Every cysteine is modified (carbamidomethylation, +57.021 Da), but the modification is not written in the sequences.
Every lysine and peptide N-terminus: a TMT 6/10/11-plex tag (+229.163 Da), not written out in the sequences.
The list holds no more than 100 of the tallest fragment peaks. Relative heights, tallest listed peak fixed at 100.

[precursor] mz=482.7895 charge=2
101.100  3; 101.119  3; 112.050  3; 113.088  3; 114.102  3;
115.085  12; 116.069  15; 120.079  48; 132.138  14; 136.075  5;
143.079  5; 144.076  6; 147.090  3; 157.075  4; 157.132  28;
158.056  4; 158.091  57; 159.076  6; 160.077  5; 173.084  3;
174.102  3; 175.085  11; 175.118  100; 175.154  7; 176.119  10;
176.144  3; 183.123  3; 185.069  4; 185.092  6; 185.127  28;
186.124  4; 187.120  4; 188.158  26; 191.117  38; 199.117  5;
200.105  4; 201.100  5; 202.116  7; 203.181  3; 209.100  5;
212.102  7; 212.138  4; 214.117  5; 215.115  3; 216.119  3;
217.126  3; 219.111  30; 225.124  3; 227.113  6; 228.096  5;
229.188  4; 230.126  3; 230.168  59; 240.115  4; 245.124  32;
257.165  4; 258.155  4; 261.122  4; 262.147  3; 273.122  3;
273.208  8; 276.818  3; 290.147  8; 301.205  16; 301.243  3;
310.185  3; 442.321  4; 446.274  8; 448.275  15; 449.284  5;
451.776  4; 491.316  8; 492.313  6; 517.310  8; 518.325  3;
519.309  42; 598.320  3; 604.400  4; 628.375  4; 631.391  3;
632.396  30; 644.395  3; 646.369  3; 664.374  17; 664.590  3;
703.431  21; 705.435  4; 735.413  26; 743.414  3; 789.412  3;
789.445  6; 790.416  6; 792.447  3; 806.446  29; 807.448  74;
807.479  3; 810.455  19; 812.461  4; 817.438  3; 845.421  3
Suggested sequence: AFALASR [high]
Modifications: only the fixed ones
Formula: C41[13C]4H74N11[15N]O11
Monoisotopic mass: 963.5705 Da
Share of listed intensity explained: 44%
Bond coverage: 6 of 6
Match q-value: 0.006
Neutral mass: 963.564 Da
Assignments:
- y1, 175.118
- y2, 262.147
- y4, 446.274
- y5, 517.310
- y6, 664.374
- b1, 301.205
- b2, 448.275
- b3, 519.309
- b4, 632.396
- b5, 703.431
- y1-NH3, 158.091
- y2-NH3, 245.124
- y6-H2O, 646.369
- a1, 273.208
- a3, 491.316
- a4, 604.400
- F immonium, 120.079
- cleaved tag, 230.168
- y1 iso1, 176.119

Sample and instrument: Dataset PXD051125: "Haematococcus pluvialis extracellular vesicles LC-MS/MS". The sample: organism: Haematococcus pluvialis; material: extracellular vesicles from culture medium; treatment: high light (350 µmol/m2/s) and sodium acetate (45 mM) stress; extract: exosome protein extraction kit, tryptic peptides; method: TMT labelling, HPLC fractionation, LC-MS/MS. Proteins were subjected to digestion with trypsin.